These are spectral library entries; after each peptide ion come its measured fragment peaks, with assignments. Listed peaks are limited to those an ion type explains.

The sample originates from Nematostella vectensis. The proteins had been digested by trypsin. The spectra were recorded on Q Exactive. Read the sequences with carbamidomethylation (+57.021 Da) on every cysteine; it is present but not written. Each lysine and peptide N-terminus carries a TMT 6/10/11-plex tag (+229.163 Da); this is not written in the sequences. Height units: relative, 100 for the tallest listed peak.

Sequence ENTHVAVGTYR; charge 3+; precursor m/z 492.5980
110.071 100 imm(H)
112.087 2 imm(R-NH3)
136.075 8 imm(Y)
143.117 3 int. VA-CO
158.092 4 y1-NH3
171.112 4 int. VA
175.118 12 y1
209.139 2 int. HV-CO
230.169 2 whole tag
237.122 2 int. TY-CO
237.133 1 int. HV
265.117 1 int. TY
321.154 8 y2-NH3
329.180 2 int. AVGT
338.180 2 y2
359.211 5 b1
422.201 2 y3-NH3
439.227 1 y3
445.259 2 a2
473.253 12 b2
479.222 4 y4-NH3
496.249 11 y4
546.306 14 a3
556.290 9 b3-H2O
574.300 39 b3
578.290 1 y5-NH3
595.316 14 y5
648.343 1 y6-H2O
649.322 2 y6-NH3
666.353 38 y6
683.363 52 a4
693.347 4 b4-H2O
711.358 35 b4
765.421 15 y7
782.432 3 a5
810.427 6 b5
881.463 5 b6
902.479 2 y8
Probability: 0.99